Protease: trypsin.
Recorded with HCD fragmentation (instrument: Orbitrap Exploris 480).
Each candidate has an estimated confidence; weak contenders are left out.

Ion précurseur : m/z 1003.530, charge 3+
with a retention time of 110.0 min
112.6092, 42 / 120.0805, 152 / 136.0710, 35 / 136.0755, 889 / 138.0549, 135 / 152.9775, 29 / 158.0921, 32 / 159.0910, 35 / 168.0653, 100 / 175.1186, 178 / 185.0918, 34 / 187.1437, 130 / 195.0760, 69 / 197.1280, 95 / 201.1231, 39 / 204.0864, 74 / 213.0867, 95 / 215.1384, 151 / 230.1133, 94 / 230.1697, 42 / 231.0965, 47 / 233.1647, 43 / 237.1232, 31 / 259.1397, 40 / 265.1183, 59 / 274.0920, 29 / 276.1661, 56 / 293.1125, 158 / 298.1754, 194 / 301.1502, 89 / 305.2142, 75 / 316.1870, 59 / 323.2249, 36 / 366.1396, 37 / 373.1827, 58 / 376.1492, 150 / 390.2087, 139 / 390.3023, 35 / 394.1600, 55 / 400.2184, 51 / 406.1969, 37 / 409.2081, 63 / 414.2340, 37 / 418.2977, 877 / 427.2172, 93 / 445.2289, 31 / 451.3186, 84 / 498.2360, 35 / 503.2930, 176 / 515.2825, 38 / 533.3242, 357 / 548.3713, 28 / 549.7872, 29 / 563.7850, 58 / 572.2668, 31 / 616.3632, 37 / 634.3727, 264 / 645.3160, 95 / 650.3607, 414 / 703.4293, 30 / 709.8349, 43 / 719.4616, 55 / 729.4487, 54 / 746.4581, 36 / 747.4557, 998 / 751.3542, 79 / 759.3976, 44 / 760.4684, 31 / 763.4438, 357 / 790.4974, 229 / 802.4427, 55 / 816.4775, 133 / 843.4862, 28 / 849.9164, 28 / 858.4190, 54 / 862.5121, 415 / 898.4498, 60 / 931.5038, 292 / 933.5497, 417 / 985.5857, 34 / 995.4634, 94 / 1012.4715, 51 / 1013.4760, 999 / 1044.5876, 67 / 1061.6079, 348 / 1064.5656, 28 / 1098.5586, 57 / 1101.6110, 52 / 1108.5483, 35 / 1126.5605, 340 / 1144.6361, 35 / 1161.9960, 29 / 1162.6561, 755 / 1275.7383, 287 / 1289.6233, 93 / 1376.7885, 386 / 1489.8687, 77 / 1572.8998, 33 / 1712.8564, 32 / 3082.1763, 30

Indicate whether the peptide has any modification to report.
Yes, record a TMTpro tag on the N-terminus and trioxidation on C5.

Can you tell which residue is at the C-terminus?
Arginine, written R.

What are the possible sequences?
  [TMTpro]-LDTLC[Trioxidation]DLYETLTITQAVIFINTR (good)

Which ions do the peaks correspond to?
120.0805 = imm F, 136.0755 = imm Y, 158.0921 = y1-NH3, 175.1186 = y1, 187.1437 = internal TL-CO, 197.1280 = internal TL-H2O, 213.0867 = internal ET-H2O, 215.1384 = internal TL, 230.1133 = internal TQ, 231.0965 = internal ET, 259.1397 = y2-NH3, 265.1183 = internal YE-CO, 276.1661 = y2, 293.1125 = internal YE, 298.1754 = internal TLT-H2O, 301.1502 = internal TQA, 305.2142 = tag ion, 316.1870 = internal TLT, 373.1827 = y3-NH3, 376.1492 = internal YET-H2O, 390.2087 = y3, 390.3023 = a1, 394.1600 = internal YET, 400.2184 = internal TQAV, 406.1969 = internal LYE, 414.2340 = internal ITQA, 418.2977 = b1, 445.2289 = internal ETLT, 503.2930 = y4, 533.3242 = b2, 616.3632 = b3-H2O, 634.3727 = b3, 650.3607 = y5, 719.4616 = a4, 729.4487 = b4-H2O, 747.4557 = b4, 763.4438 = y6, 862.5121 = y7, 898.4498 = b5, 933.5497 = y8, 995.4634 = b6-H2O, 1013.4760 = b6, 1044.5876 = y9-NH3, 1061.6079 = y9, 1098.5586 = a7, 1108.5483 = b7-H2O, 1126.5605 = b7, 1144.6361 = y10-H2O, 1162.6561 = y10, 1275.7383 = y11, 1289.6233 = b8, 1376.7885 = y12, 1489.8687 = y13, 1572.8998 = y14-H2O

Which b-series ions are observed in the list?
b1, b2, b3, b4, b5, b6, b7 and b8.

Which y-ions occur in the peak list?
y1, y2, y3, y4, y5, y6, y7, y8, y9, y10, y11, y12 and y13.

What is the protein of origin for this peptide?
Eukaryotic initiation factor 4A-I (EIF4A1, P60842), residues 260 to 282; it is shared, with other genes numbering 1.

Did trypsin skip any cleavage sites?
None present.